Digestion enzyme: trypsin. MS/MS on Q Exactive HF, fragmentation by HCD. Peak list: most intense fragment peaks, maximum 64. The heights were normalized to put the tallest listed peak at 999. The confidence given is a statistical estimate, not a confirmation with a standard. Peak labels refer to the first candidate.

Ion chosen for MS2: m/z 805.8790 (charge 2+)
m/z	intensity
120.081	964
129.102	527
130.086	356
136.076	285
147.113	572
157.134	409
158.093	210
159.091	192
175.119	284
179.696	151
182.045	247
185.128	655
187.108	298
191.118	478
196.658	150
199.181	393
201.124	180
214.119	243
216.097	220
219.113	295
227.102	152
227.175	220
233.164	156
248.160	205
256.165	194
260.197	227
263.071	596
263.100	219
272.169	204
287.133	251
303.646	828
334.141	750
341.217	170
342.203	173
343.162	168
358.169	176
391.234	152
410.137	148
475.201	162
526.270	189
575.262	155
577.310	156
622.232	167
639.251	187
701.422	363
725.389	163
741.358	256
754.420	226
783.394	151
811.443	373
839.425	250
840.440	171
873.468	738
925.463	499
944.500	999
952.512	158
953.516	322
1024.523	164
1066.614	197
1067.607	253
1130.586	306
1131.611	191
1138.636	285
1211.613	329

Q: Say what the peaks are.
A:
y1 +K	147.113
y2 +L	260.197
y6	701.422
y8 +GD	873.468
y9 +A	944.500
y10 +W	1130.586
b2 +AF	219.113
b3 +D	334.141
y1-18	129.102
y1-17	130.086
a2	191.118
internal-DLL	342.203
internal-NDL	343.162
internal-FDM[Oxidation]	410.137
F immonium	120.081
W immonium	159.091

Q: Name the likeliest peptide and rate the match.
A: AFDM[Oxidation]WAGDVNDLLK, confident, 99%

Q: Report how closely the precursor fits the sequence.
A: Using the theoretical m/z of 805.8796, one obtains an error of -0.7 ppm.

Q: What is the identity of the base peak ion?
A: The ion y9 accounts for m/z 944.500: the last 9 residues (AGDVNDLLK), charge 1+.

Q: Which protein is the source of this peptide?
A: Protein FAM3A (FAM3A, P98173, Homo sapiens), residues 122 to 135.